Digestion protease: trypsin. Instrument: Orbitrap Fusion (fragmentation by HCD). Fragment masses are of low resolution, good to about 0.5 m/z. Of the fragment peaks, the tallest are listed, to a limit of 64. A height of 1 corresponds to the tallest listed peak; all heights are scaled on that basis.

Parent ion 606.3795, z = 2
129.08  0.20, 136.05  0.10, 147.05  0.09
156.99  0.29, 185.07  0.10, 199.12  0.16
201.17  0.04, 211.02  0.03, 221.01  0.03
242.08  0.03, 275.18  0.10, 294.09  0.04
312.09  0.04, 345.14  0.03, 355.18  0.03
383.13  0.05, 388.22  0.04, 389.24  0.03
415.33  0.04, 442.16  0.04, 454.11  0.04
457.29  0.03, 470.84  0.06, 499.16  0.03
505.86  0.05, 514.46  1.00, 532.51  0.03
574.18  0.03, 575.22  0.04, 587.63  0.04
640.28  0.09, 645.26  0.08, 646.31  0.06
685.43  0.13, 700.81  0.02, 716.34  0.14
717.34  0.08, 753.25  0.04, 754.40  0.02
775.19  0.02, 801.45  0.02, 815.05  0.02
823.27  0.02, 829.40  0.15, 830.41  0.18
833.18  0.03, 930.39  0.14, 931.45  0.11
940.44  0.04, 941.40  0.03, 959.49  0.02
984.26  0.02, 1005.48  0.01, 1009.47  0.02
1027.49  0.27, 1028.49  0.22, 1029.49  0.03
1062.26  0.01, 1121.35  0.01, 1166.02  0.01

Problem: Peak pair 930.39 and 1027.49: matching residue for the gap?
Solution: The match is proline (P): gap 97.10, residue mass 97.05.

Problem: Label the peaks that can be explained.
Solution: y(1)-18 at 129.08, y(1) at 147.05, a(2) at 156.99, b(2) at 185.07, y(2) at 275.18, a(4) at 355.18, b(4) at 383.13, y(3) at 388.22, y(7)(2+) at 415.33, y(9)(2+) at 514.46, y(4) at 574.18, y(5) at 645.26, y(6) at 716.34, y(6) 13C at 717.34, y(7) at 829.40, y(8) at 930.39, y(9)-18 at 1009.47, y(9) at 1027.49, y(9) 13C at 1028.49

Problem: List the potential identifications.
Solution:
* AIPTIAAWIKK (near certain, 99%)